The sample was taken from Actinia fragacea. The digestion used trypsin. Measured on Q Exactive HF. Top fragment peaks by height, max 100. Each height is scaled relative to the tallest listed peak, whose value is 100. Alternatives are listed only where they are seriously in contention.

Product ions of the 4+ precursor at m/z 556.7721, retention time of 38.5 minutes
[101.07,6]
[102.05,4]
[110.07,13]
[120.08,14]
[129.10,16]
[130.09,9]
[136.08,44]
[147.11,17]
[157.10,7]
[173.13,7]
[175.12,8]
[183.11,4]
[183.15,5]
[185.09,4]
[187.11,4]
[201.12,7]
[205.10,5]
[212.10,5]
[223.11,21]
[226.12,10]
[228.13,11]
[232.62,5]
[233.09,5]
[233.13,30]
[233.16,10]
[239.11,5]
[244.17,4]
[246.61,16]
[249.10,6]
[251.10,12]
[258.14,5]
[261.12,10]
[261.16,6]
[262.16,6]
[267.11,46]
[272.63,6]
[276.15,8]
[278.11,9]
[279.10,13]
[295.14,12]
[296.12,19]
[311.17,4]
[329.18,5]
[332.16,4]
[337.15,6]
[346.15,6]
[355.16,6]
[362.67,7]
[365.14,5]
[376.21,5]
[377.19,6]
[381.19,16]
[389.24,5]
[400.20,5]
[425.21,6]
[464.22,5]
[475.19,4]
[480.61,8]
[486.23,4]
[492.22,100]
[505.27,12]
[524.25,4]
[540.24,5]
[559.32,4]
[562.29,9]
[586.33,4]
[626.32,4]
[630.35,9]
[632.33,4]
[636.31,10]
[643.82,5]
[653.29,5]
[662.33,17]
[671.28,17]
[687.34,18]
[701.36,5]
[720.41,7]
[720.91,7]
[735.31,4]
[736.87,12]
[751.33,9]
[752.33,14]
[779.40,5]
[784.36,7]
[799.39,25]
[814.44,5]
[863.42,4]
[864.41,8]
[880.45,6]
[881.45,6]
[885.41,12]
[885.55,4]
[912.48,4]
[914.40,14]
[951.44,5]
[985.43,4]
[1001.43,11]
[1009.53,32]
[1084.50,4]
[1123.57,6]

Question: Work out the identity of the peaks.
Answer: 101.07 immonium Q | 102.05 immonium E | 110.07 immonium H | 129.10 y1-H2O | 130.09 y1-NH3 | 136.08 immonium Y | 147.11 y1 | 187.11 int(VS) | 212.10 int(NP) | 223.11 int(SY-CO) | 226.12 int(PQ) | 233.09 int(SY-H2O) | 233.13 int(PY-CO) | 239.11 a2 | 246.61 b4++ | 249.10 b2-H2O | 251.10 int(SY) | 258.14 y2-H2O | 261.12 int(PY) | 267.11 b2 | 276.15 y2 | 278.11 int(YN) | 295.14 b5++ | 337.15 int(EPQ-H2O) | 346.15 b3-H2O | 355.16 int(EPQ) | 365.14 int(SYN) | 389.24 y3 | 400.20 y7++ | 475.19 b4-NH3 | 486.23 int(PQPY) | 492.22 b4 | 505.27 y9++ | 562.29 y10++ | 643.82 y11++ | 662.33 y6 | 687.34 y12++ | 735.31 b6-NH3 | 736.87 y13++ | 752.33 b6 | 799.39 y7 | 912.48 y8 | 1009.53 y9 | 1123.57 y10

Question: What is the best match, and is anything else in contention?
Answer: HEPQPYVSYNPIHGTDIEK
Assignment confidence: secure

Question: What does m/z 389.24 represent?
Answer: The peak at m/z 389.24 is assigned to y3, which represents the last 3 residues (IEK), charge 1+.

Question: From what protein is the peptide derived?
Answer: Uncharacterized protein LOC116306451 (LOC116306451, A0A6P8J2T4, Actinia tenebrosa), residues 27 to 45.